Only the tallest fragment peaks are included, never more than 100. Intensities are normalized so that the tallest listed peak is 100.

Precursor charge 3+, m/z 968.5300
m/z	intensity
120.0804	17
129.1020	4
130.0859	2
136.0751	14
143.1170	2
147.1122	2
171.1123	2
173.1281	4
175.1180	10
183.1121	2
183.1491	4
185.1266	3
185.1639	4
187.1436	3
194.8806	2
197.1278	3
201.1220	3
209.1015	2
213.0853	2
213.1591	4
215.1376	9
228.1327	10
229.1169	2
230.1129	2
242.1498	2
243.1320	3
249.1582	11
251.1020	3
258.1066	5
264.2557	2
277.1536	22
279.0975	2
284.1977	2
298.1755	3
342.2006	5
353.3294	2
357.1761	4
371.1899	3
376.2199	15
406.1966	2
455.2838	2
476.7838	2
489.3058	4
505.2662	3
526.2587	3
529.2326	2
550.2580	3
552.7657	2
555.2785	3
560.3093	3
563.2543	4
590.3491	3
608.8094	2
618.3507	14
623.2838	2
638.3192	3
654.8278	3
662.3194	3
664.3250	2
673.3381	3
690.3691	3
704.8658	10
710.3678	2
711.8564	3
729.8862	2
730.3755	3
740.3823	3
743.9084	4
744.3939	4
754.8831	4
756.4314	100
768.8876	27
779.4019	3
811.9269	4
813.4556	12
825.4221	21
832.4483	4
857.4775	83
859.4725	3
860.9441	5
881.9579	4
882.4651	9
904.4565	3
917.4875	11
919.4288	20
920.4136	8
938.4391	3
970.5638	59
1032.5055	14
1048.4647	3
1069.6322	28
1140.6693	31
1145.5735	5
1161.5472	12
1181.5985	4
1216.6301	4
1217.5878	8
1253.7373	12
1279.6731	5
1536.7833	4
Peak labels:
175.12	y(1)+
560.31	y(5)+
756.43	y(7)+
857.48	y(8)+
970.56	y(9)+
1069.63	y(10)+
1140.67	y(11)+
1253.74	y(12)+
277.15	b(2)+
376.22	b(3)+
489.31	b(4)+
618.35	b(5)+
555.28	b(10)++
1279.67	b(12)+
1536.78	b(14)+
768.89	b(14)++
825.42	b(15)++
881.96	b(16)++
917.49	b(17)++
476.78	y(9)-H2O++
249.16	a(2)+
590.35	a(5)+
143.12	int. AV-CO
171.11	int. AV
173.13	int. VT-CO
183.11	int. VT-H2O
185.13	int. LA
185.16	int. LV-CO
187.14	int. LT-CO
197.13	int. PV
201.12	int. VT
209.10	int. AH
213.09	int. PD
213.16	int. LV
215.14	int. LT
228.13	int. VQ
230.11	int. QE-CO
242.15	int. AAV
243.13	int. LE
258.11	int. QE
284.20	int. LAV
298.18	int. TPV
342.20	int. VLE
357.18	int. VQE
371.19	int. QEL
455.28	int. LVLE
563.25	int. PDAHAA
136.08	immonium Y
882.47	b(16)++ M+1
Putative peptide: YLVLEPDAHAAVQELLAVLTPVTNVAR with an M+1 precursor, 0.90
Calculated monoisotopic mass: 2901.5964 Da
Organism: Homo sapiens
Stretches of unproven order: Y1-L2, P6-A10, A11-V12, Q13-E14, P21-V22, T23-A26

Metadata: The sample derives from Homo sapiens. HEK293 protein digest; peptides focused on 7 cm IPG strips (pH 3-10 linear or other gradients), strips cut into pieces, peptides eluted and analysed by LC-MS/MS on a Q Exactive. Sample details: run type: fraction series; strain: HEK293; material: cells; dose: 1 mg peptide; fraction: 02. Enzyme: trypsin. The data were collected using HCD fragmentation.